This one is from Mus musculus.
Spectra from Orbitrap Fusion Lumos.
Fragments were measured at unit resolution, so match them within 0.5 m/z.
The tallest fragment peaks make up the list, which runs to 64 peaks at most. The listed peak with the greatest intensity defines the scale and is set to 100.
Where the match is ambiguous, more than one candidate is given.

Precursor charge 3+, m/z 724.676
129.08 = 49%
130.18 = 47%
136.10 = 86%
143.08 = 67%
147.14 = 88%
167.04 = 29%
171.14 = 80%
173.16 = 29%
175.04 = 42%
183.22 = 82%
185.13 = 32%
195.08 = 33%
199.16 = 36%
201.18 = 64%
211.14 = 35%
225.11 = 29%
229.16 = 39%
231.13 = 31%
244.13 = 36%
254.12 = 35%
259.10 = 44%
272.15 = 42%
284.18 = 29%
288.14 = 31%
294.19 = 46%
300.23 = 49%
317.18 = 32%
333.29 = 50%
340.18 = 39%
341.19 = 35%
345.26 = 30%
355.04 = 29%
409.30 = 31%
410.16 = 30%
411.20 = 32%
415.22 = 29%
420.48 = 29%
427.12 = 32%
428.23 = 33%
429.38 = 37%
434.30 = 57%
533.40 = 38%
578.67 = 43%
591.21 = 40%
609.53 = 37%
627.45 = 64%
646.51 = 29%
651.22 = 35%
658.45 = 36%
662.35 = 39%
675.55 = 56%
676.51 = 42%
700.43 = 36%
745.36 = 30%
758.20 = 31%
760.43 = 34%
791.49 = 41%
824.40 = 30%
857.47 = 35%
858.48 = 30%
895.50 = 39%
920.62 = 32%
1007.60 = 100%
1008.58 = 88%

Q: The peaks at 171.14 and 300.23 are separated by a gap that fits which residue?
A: The gap is 129.09, which matches glutamate (E), residue mass 129.04.

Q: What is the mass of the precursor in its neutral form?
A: Take the m/z, subtract 1.00728, multiply what remains by 3, and you get 2171.006 Da.

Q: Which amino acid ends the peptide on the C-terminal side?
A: K, that is, lysine.

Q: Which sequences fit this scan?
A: VAEFNNVT[Phospho]PLSEEEVTSVK [0.95]

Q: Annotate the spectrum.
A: 147.14: y1; 167.04: y3^2; 171.14: b2; 272.15: a3; 300.23: b3; 333.29: y3; 434.30: y4; 533.40: y5; 609.53: y11^2; 662.35: y6; 791.49: y7; 857.47: b8-98; 920.62: y8 or b16^2; 1007.60: y9